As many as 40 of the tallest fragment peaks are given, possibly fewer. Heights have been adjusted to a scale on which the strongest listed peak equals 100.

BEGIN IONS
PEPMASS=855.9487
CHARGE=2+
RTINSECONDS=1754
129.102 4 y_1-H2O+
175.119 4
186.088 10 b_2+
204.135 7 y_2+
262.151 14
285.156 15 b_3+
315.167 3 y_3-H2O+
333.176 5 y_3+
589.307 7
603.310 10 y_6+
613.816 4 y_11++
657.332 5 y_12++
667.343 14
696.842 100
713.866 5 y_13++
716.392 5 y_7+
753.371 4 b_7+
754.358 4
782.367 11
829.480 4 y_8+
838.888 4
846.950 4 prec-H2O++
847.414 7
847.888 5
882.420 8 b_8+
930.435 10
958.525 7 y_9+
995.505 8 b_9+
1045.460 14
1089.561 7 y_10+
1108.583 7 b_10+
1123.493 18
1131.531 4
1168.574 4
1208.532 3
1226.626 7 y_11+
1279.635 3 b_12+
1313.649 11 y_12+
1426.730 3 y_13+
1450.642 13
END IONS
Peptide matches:
- ANVISHMELIGNVEGK (99%)
Modifications: none
Monoisotopic mass: 1709.8771 Da
Precursor error: +3.4 ppm
Matched intensity: 38%
Bond coverage: 12 of 15
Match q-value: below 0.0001
Residues the ladder does not order: A1-N2, G11-N12, G15-K16
Probably mixed in: GFDIRPEDDYLESR, 2+, precursor 856.40. Ions: y_1+ 175.119, y_2+ 262.151, b_5+ 589.307, y_5+ 667.343, y_6+ 782.367, b_8+ 930.435, b_9+ 1045.460, y_9+ 1123.493, b_12+ 1450.642

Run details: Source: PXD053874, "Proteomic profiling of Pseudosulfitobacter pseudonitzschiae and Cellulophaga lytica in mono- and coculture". The study covers Cellulophaga lytica and Pseudosulfitobacter pseudonitzschiae. The sample: material: cells from agar colonies; medium: RMAR agar (1.2% agar). Digest: trypsin. Recorded with HCD fragmentation (instrument: Orbitrap Exploris 480).